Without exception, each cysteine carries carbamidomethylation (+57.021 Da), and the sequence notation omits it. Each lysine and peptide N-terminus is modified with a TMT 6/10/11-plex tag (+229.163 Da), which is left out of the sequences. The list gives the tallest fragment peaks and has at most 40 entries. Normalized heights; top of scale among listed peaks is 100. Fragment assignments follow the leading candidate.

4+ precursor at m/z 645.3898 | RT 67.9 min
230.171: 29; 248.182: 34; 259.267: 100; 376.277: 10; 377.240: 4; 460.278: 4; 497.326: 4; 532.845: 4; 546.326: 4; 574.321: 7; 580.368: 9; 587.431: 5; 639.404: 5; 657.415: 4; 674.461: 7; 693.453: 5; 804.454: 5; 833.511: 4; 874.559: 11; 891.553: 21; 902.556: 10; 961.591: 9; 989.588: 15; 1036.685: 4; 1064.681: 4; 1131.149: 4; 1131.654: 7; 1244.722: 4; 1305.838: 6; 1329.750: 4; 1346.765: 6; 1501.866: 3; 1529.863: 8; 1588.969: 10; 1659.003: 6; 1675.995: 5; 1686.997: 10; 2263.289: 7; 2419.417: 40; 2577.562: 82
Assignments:
2577.562  precursor
230.171  whole tag
891.553  y6
989.588  b5
874.559  a4
1686.997  b9
902.556  b4
1588.969  y10
376.277  y1
580.368  y3
961.591  a5
674.461  b2
1305.838  y8
1659.003  a9
1675.995  y11
587.431  b1
693.453  y4
1329.750  b8
Hits:
1) KSPMSPWGKPTLGFK at M+1 | firm, 99%
Modifications: only the fixed ones
Chemical formula: C110[13C]16H201N23[15N]4O27S
Calculated mass: 2576.5324 Da
Order not shown by the fragments: P3-M4, P6-W7, P10-T11, G13-F14

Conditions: Source species: Bacillus subtilis PY79. Recorded for this sample: strain: PY79; material: mature spores; extract: high pH reversed-phase peptide fraction; fraction: 8. Protease: trypsin. Instrument for these spectra: Orbitrap Fusion.